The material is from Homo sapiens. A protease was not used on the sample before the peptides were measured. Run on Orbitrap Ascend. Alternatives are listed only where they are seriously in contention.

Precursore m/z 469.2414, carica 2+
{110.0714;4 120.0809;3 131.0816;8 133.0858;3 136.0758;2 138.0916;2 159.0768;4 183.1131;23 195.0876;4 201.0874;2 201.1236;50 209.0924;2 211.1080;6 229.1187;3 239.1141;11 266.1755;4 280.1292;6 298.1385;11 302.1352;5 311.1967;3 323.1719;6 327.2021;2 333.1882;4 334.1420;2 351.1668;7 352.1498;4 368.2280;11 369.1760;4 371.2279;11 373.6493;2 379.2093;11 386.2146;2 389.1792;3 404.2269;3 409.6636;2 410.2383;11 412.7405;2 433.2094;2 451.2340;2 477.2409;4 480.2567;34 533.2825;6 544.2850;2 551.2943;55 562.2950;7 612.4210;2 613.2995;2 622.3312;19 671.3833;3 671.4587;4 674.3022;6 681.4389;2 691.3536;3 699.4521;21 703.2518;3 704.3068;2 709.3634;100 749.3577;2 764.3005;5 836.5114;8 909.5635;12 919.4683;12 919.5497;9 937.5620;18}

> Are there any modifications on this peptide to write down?
None.

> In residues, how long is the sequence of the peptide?
9 amino acid residues.

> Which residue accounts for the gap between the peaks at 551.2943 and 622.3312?
The separation is 71.0369, consistent with alanine (A) at residue mass 71.0371.

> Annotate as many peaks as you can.
y3 +GRF 379.2093 | y4 +T 480.2567 | y5 +A 551.2943 | y6 +A 622.3312 | y7 +S 709.3634 | b2 +EV 229.1187 | y5-H2O 533.2825 | y7-H2O 691.3536 | b2-H2O 211.1080 | b3-H2O 298.1385 | b4-H2O 369.1760 | a2 201.1236 | internal SA-CO 131.0816 | internal SA 159.0768 | internal ATGR 386.2146 | F immonium 120.0809

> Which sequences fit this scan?
EVSAATGRF, probability 99%

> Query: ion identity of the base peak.
m/z 709.3634 represents y7, namely the last 7 residues (SAATGRF), charge 1+.